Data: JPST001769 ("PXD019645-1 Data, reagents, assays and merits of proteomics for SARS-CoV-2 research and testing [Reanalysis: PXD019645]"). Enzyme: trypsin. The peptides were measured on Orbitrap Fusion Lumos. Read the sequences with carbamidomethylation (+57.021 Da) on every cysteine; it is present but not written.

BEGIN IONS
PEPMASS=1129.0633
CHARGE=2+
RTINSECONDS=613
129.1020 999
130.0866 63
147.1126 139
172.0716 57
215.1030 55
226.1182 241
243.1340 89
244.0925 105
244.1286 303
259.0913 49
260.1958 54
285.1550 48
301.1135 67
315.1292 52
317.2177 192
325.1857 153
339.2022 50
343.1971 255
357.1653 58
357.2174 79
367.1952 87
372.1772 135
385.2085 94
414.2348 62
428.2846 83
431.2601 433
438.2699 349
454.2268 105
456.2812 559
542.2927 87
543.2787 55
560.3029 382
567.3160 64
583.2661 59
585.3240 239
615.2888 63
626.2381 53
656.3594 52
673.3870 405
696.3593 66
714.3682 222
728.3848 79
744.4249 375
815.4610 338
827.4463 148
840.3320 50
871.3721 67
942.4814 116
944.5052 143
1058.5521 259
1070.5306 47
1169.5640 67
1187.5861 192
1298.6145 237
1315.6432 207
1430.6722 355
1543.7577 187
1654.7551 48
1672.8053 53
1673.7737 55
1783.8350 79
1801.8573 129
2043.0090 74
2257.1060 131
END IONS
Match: VDKIEELDQENEAALENGIK
Posterior probability: 0.99
Mods: none
Formula: C95H157N25O38
Intensity explained: 89%
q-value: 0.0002
Stretches of unproven order: V1-D2
Ions assigned: 129.1020 y1-H2O; 130.0866 y1-NH3; 147.1126 y1; 172.0716 int NG; 215.1030 b2; 243.1340 int IE; 244.0925 int DQ; 244.1286 int DK; 259.0913 int EE; 260.1958 y2; 285.1550 int NGI; 301.1135 int ENG; 315.1292 int NEA; 317.2177 y3; 325.1857 b3-H2O; 343.1971 b3; 372.1772 int IEE; 385.2085 int EAAL; 414.2348 y4-NH3; 428.2846 a4; 431.2601 y4; 438.2699 b4-H2O; 456.2812 b4; 542.2927 y5-H2O; 543.2787 y5-NH3; 560.3029 y5; 567.3160 b5-H2O; 585.3240 b5; 656.3594 y6-NH3; 673.3870 y6; 696.3593 b6-H2O; 714.3682 b6; 744.4249 y7; 815.4610 y8; 827.4463 b7; 942.4814 b8; 944.5052 y9; 1058.5521 y10; 1070.5306 b9; 1169.5640 y11-H2O; 1187.5861 y11; 1298.6145 y12-NH3; 1315.6432 y12; 1430.6722 y13; 1543.7577 y14; 1672.8053 y15; 1783.8350 y16-H2O; 1801.8573 y16; 2043.0090 y18; 2257.1060 parent